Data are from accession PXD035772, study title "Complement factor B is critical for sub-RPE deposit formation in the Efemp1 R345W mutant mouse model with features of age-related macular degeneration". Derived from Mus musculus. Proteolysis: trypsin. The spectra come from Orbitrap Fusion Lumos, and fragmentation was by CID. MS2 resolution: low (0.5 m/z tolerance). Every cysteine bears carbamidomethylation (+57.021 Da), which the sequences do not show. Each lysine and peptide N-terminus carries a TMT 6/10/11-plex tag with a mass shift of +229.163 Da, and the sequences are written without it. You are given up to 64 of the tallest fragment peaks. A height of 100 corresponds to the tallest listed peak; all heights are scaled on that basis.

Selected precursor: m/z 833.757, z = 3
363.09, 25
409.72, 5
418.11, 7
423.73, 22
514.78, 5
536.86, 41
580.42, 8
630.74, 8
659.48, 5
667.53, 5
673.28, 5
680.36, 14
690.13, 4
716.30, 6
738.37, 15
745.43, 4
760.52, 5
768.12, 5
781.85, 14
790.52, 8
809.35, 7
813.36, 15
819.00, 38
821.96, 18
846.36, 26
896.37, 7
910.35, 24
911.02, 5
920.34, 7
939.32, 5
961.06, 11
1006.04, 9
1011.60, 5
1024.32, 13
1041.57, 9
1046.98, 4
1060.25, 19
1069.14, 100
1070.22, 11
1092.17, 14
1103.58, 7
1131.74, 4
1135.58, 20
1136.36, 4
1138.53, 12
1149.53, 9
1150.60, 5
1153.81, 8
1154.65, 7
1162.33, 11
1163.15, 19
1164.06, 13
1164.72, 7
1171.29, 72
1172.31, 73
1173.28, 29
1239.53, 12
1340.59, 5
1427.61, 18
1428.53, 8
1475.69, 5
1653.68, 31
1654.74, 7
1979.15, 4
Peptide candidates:
#1 STAKPESTTNSQETTDSTR, 99%
Organism: Mus musculus
Neutral mass: 2498.249 Da
Order taken from the database: P5-E6, S17-T18
Fragment annotation: 363.09 y3; 418.11 b2; 423.73 b4^2+; 536.86 b6^2+; 580.42 b7^2+; 630.74 b8^2+; 680.36 y6; 738.37 b10^2+; 781.85 b11^2+; 809.35 y7; 846.36 b4 or b12^2+; 910.35 b13^2+; 920.34 y8-17; 961.06 b14^2+; 1006.04 y16^2+; 1011.60 b15^2+; 1024.32 y9; 1041.57 y17^2+; 1060.25 b16-18^2+; 1069.14 b16^2+; 1092.17 y18^2+; 1103.58 b17-18^2+; 1131.74 a7; 1138.53 y10; 1163.15 b18^2+; 1239.53 y11; 1340.59 y12; 1427.61 y13; 1428.53 y13 iso1; 1475.69 b10; 1653.68 y15; 1654.74 y15 iso1